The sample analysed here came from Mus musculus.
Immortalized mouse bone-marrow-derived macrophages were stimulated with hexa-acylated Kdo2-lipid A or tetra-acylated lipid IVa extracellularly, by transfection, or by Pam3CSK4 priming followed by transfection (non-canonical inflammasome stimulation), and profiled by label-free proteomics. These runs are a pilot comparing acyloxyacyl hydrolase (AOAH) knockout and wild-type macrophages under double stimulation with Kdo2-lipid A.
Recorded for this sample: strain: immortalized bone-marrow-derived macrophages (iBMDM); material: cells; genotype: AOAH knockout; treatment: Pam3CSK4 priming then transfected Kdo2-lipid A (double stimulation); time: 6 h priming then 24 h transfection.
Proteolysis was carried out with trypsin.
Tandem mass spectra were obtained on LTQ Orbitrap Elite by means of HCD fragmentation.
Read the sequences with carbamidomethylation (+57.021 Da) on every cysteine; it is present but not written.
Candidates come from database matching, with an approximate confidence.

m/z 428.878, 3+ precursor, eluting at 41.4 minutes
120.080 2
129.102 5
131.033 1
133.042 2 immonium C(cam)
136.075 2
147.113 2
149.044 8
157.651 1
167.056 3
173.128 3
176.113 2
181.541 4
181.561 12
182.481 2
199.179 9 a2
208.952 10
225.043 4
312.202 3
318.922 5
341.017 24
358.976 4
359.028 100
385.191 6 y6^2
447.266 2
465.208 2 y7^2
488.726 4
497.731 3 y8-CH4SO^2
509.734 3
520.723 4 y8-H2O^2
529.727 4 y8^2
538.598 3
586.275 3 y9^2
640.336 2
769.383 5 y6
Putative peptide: LLECPHM(ox)NVR, high, 90%
PTMs: oxidation on M7
Monoisotopic mass: 1283.6115 Da
Explained intensity: 15%
Cleavages seen: 4 of 9
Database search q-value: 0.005
Protein's organism: Mus musculus
Observed mass: 1283.612 Da